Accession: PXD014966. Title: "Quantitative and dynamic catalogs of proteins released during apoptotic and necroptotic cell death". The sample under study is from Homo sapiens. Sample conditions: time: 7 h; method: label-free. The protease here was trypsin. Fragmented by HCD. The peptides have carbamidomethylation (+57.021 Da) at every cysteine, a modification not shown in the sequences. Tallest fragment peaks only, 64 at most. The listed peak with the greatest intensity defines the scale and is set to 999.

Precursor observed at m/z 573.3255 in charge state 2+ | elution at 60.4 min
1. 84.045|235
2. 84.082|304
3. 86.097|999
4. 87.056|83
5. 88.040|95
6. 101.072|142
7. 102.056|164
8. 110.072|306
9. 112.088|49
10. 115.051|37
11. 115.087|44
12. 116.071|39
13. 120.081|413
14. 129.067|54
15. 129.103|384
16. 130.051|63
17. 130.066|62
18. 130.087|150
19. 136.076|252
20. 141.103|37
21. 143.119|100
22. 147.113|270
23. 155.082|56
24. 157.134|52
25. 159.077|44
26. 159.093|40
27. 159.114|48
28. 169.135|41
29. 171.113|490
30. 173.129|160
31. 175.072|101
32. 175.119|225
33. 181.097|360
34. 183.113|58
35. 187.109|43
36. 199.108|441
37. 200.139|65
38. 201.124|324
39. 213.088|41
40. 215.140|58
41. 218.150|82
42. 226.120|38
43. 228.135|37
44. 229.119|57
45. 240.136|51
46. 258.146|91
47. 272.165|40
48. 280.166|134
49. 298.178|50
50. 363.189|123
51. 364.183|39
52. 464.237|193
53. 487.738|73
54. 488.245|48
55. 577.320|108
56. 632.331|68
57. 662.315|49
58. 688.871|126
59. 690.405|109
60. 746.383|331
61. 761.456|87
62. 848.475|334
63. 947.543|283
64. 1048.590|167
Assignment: PTVSALLTSEK (near certain)
PTMs: none
Molecular formula: C50H88N12O18
Calculated mass: 1144.6340 Da
Mass error: +2.2 ppm
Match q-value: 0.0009
Source protein: Glutathione S-transferase omega-1 (GSTO1, P78417)
Neutral mass: 1144.636 Da
Cleavage: one end was not made by the enzyme
Residues the ladder does not order: S4-A5, S9-E10
Fragment matches:
84.045: imm(E-H2O)
84.082: imm(K-NH3)
86.097: imm(L/I)
102.056: imm(E)
129.103: y1-H2O
130.087: y1-NH3
147.113: y1
159.077: internal SA
159.114: internal VS-CO
171.113: a2
173.129: internal TV-CO
181.097: b2-H2O
183.113: internal TV-H2O
187.109: internal VS
199.108: b2
201.124: internal TV
215.140: internal LT
258.146: y2-H2O
280.166: b3-H2O
298.178: b3
363.189: y3
464.237: y4
577.320: y5
690.405: y6
848.475: y8
947.543: y9
1048.590: y10